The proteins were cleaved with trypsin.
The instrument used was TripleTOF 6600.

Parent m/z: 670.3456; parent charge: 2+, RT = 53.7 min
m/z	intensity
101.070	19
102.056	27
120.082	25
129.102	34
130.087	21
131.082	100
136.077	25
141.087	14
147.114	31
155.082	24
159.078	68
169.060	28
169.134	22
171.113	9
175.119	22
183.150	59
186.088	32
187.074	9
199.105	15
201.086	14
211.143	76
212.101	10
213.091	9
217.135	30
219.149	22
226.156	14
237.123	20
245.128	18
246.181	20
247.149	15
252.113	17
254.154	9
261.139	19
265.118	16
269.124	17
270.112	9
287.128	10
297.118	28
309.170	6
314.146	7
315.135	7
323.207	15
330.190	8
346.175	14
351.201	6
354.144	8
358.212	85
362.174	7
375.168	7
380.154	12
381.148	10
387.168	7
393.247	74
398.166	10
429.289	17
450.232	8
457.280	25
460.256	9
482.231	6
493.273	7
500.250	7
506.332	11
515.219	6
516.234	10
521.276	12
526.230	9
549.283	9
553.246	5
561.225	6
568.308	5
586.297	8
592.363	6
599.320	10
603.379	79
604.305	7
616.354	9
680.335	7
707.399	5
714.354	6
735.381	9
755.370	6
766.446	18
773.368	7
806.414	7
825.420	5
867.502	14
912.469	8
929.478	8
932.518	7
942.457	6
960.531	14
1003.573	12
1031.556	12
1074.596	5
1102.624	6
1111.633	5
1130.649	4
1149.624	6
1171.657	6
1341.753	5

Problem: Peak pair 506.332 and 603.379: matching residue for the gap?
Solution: The difference is 97.047, which corresponds to proline (P), residue mass 97.053.

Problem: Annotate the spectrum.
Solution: immonium Q = 101.070, immonium E = 102.056, immonium F = 120.082, y(1)-H2O = 129.102, y(1)-NH3 = 130.087, a(2) = 131.082, immonium Y = 136.077, y(1) = 147.114, b(2) = 159.078, y(2) = 246.181, b(3)-H2O = 270.112, internal-PIF = 358.212, y(3) = 393.247, internal-PIFV = 457.280, y(4) = 506.332, internal-YPIF = 521.276, y(5) = 603.379, y(6) = 766.446, y(7) = 867.502

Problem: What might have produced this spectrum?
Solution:
- SAEGQTYPIFVK 99%

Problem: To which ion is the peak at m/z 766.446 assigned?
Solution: Ion: y(6). m/z: 766.446. Corresponds to the last 6 residues (YPIFVK), charge 1+.

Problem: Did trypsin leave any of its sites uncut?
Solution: None present.

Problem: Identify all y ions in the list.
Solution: y1, y2, y3, y4, y5, y6 and y7.

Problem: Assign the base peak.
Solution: Assignment for m/z 131.082: a(2), i.e. the first 2 residues (SA), charge 1+, minus CO.